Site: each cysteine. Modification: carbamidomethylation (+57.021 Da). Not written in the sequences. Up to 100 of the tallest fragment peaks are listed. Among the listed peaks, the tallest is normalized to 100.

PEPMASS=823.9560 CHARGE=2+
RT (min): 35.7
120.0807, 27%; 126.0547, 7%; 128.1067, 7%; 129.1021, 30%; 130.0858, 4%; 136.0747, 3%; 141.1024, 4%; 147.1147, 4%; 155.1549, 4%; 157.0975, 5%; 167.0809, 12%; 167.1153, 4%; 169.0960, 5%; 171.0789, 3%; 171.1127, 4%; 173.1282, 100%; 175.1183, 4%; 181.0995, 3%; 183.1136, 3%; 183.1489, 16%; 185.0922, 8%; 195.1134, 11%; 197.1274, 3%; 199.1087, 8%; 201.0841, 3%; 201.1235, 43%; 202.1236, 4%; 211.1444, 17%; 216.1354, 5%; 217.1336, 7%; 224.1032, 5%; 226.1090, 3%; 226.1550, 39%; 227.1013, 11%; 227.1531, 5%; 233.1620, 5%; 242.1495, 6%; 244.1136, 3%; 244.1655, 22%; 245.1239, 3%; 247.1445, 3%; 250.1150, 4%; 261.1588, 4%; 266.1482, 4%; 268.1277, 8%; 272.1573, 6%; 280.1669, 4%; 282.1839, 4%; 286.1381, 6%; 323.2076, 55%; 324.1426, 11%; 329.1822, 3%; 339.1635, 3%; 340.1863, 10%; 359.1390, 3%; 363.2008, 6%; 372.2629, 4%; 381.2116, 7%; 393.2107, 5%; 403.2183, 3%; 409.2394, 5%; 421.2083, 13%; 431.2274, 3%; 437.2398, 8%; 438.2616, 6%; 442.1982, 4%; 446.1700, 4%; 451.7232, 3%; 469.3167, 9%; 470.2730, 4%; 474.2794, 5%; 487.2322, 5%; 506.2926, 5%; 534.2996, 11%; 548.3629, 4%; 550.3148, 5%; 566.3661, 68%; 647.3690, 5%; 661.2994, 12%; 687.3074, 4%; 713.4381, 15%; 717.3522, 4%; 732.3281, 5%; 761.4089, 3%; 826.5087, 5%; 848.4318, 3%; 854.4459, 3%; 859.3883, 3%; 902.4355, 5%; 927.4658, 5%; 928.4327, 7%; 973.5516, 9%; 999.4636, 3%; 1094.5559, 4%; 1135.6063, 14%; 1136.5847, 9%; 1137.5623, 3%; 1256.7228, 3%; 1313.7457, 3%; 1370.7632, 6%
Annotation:
y1	147.1147
y2	244.1655
y3	372.2629
y4	469.3167
y5	566.3661
y6	713.4381
y7	826.5087
y11	1256.7228
y12	1313.7457
y13	1370.7632
y1-H2O	129.1021
y1-NH3	130.0858
y2-H2O	226.1550
imm(F)	120.0807
Rank 1: FEGGPSVFLFPPKPK, fairly high, 90%
Modifications: none; Calculated monoisotopic mass: 1645.8868 Da; Precursor error: +6.5 ppm; Explained intensity: 26%; Backbone bonds with an ion: 10 of 14; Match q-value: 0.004; Observed mass: 1645.897 Da; Residues whose order the peaks leave open: F1-E2, P5-F8

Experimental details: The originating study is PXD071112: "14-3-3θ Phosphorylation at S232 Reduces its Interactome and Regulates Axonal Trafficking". Source organism: Mus musculus. Recorded for this sample: material: cerebral cortex; genotype: 14-3-3θ S232D knock-in; sex: female; time: 3 months of age; extract: anti-14-3-3θ immunoprecipitation. Proteins were subjected to digestion with trypsin. Fragmentation by HCD; spectra measured on LTQ Orbitrap Velos.